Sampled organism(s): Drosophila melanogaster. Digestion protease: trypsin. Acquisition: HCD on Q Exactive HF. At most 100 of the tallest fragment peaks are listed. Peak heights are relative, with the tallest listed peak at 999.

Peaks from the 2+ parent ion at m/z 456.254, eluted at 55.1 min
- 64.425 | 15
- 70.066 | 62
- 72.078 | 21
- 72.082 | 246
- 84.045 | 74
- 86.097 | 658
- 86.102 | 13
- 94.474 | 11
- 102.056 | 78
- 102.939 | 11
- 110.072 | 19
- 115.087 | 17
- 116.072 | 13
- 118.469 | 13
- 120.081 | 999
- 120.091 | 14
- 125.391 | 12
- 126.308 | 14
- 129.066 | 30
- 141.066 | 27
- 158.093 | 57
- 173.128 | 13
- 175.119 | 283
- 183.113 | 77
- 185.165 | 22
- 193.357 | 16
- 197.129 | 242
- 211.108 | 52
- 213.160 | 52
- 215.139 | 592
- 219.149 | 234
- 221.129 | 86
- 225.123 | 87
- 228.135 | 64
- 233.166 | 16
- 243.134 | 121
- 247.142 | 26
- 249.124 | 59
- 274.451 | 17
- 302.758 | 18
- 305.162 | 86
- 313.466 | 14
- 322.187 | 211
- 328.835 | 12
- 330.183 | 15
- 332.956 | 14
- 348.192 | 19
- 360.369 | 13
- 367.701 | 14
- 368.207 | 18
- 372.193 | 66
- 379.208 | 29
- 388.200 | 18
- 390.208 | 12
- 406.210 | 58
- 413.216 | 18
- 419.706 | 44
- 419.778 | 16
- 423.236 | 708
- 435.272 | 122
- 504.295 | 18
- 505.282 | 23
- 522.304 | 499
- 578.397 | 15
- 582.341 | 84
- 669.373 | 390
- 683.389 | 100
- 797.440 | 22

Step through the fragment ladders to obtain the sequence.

From precursor m/z 456.254 and charge 2+, the neutral mass comes to 910.493 Da.

y ions: C-terminus first, starting mass water plus a proton (19.018):
y1 175.119: +156.101 = R
y2 322.187: +147.068 = F
y3 423.236: +101.049 = T
y4 522.304: +99.068 = V
y5 669.373: +147.069 = F
Step from the final y ion to the whole peptide (MH+): 242.13 = a gap that could be E + L/I, or K + N

Together the steps give [242.13]FVTFR, with each open stretch written as its mass.

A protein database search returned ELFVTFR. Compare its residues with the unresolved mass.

242.13 Da is EL, whose residues add up to 242.127.
The whole peptide comes to 910.491 Da, against 910.493 measured.

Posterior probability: 0.99
What each peak is:
  72.08 imm(V)
  84.05 imm(E-H2O)
  86.10 imm(L/I)
  102.06 a1
  120.08 imm(F)
  158.09 y1-NH3
  175.12 y1
  215.14 a2
  219.15 FV-CO internal
  221.13 TF-CO internal
  225.12 b2-H2O
  243.13 b2
  247.14 FV internal
  249.12 TF internal
  305.16 y2-NH3
  322.19 y2
  330.18 FVT-H2O internal
  348.19 FVT internal
  372.19 b3-H2O
  406.21 y3-NH3
  423.24 y3
  504.30 y4-H2O
  505.28 y4-NH3
  522.30 y4
  669.37 y5